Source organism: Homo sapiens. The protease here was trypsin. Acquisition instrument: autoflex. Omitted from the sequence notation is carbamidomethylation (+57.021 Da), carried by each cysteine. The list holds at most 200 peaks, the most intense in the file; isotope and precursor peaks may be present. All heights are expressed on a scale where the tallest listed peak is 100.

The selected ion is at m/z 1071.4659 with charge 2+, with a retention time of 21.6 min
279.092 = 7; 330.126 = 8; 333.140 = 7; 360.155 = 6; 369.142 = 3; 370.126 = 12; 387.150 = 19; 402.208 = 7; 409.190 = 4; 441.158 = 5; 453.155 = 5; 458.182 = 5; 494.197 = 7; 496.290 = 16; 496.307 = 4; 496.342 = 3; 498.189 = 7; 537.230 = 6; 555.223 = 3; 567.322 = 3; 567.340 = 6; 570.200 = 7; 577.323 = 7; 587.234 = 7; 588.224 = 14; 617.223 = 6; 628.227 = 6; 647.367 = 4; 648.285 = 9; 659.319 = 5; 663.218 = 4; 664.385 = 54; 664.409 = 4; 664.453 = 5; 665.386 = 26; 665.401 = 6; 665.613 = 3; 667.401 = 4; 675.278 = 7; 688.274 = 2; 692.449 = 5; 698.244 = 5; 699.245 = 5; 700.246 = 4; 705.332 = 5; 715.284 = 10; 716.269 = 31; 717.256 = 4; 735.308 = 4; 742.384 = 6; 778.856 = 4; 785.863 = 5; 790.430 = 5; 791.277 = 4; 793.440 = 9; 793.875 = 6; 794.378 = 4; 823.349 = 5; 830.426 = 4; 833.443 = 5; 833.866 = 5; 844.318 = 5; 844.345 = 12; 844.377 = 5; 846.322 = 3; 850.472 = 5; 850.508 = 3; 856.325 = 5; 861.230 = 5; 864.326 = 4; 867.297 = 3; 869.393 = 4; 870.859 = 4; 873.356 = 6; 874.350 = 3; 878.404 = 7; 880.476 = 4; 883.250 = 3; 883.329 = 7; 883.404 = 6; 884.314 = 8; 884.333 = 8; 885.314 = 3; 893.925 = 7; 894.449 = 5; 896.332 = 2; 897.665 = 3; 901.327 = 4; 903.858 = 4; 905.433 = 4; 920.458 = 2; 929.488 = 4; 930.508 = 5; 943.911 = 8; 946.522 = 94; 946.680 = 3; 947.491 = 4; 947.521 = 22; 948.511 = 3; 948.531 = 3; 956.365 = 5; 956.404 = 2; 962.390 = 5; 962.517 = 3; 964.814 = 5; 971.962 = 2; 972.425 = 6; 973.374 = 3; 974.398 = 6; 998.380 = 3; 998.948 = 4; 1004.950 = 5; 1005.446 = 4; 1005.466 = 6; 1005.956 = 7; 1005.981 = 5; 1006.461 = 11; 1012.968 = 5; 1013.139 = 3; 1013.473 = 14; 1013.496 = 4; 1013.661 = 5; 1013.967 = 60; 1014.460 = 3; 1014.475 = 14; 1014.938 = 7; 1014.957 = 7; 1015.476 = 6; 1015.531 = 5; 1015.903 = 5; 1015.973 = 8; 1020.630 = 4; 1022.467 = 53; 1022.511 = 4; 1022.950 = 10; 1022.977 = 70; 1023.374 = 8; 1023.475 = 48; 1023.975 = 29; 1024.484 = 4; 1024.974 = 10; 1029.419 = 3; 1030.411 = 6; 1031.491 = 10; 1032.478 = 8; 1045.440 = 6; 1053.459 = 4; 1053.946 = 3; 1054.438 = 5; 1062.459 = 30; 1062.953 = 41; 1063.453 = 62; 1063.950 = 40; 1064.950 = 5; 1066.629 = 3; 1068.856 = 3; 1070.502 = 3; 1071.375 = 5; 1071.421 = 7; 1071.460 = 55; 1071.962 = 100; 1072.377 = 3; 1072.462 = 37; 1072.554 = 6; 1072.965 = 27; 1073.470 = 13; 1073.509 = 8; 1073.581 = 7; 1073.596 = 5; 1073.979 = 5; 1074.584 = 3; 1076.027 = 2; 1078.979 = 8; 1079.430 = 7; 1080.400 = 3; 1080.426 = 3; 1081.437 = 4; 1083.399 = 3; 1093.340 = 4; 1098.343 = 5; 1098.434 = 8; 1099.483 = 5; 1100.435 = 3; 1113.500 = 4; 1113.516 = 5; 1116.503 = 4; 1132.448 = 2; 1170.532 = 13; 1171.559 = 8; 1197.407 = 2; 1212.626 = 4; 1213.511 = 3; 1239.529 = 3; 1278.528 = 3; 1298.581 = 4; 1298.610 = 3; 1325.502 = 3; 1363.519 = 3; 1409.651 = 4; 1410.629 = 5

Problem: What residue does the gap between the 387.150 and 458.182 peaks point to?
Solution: Observed 71.032, residue mass 71.037, matched to alanine (A).

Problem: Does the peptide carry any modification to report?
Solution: Yes, the peptide bears phosphorylation on S11.

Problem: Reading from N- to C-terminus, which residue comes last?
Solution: R (arginine).

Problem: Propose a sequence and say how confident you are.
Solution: QEEAEEQGAGS[+79.9663]PGQPAHLAR
Confidence: secure, 99%
Runners-up: n/a

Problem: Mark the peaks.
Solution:
1071.962	p²⁺ isotope
946.522	y9
1022.977	p-H3PO4²⁺ isotope
1063.453	p-H2O²⁺ 2nd isotope
1071.460	p²⁺
664.385	y6
1022.467	p-H3PO4²⁺
1023.475	p-H3PO4²⁺ 2nd isotope
1062.953	p-H2O²⁺ isotope
1063.950	p-H2O²⁺ 3rd isotope
1072.462	p²⁺ 2nd isotope
716.269	b6
1062.459	p-H2O²⁺
1023.975	p-H3PO4²⁺ 3rd isotope
1072.965	p²⁺ 3rd isotope
665.386	y6 isotope
947.521	y9 isotope
387.150	b3
496.290	y4
1170.532	y11
370.126	b3-NH3
844.345	b7
1098.434	b11-H3PO4
330.126	internal EEA
884.333	b8-NH3
587.234	b5
878.404	y17²⁺
570.200	b5-NH3
883.329	b8-H2O
893.925	y18-H3PO4²⁺
567.340	y5
793.875	y16-H3PO4²⁺
458.182	b4
833.866	y16-H2O²⁺
1015.531	y10-H3PO4
441.158	b4-NH3
1113.516	y10
705.332	y14-NH3²⁺
794.378	y16-H3PO4²⁺ isotope
929.488	y9-NH3
647.367	y6-NH3
1409.651	y14-NH3
869.393	y17-H2O²⁺
1029.419	b10
1298.610	y13
948.531	y9 2nd isotope
369.142	b3-H2O
688.274	a6

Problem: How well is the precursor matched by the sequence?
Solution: That is an error of -0.1 ppm, since the calculated m/z is 1071.4660.

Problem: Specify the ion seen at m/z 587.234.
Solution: The identity of the m/z 587.234 peak is b5: the first 5 residues (QEEAE), charge 1+.